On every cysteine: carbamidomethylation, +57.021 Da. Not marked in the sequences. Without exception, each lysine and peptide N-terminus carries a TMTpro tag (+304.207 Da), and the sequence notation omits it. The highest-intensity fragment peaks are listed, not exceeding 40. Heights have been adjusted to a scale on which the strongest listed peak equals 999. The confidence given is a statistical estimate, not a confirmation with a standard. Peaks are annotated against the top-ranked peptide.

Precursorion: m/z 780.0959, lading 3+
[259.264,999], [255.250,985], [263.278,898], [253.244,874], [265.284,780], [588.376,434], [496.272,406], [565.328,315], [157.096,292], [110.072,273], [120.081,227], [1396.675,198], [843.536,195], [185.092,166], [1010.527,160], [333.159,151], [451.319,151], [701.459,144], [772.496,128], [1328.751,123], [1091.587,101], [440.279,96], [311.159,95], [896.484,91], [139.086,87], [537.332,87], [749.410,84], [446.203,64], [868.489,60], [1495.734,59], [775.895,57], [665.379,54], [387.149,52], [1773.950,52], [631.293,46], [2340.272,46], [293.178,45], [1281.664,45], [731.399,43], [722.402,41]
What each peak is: imm. H = 110.07, imm. F = 120.08, int. PSSD = 387.15, int. PSFN = 446.20, y1 = 451.32, a2 = 537.33, b2 = 565.33, y2 = 588.38, y3 = 701.46, b4-H2O = 731.40, b4 = 749.41, y4 = 772.50, y5 = 843.54, a5 = 868.49, b5 = 896.48, b6 = 1010.53, b9 = 1281.66, y10 = 1328.75, b10 = 1396.68, b11 = 1495.73, y14 = 1773.95
Best hit: PYPSFNPSSDVAALHK
Assignment confidence: 99%
Other contenders: -
Modified residues: only the fixed ones | Chemical formula: C95[13C]14H166N22[15N]4O30 | Monoisotopic mass: 2337.2614 Da | Precursor mass error: +1.9 ppm | Backbone bonds with an ion: 11 of 15 | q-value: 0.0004 | Neutral mass: 2337.266 Da | Peptide ends: one end was not made by the enzyme

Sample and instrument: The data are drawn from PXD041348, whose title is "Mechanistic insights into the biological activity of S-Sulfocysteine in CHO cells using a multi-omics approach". Organism(s): Cricetulus griseus. Conditions of this sample: run type: fraction series; strain: CHO-K1 GS; material: cells; extract: tryptic peptides, high pH reversed-phase fraction; fraction: fraction 4. The proteins underwent trypsin digestion. The measurements were made on timsTOF Pro.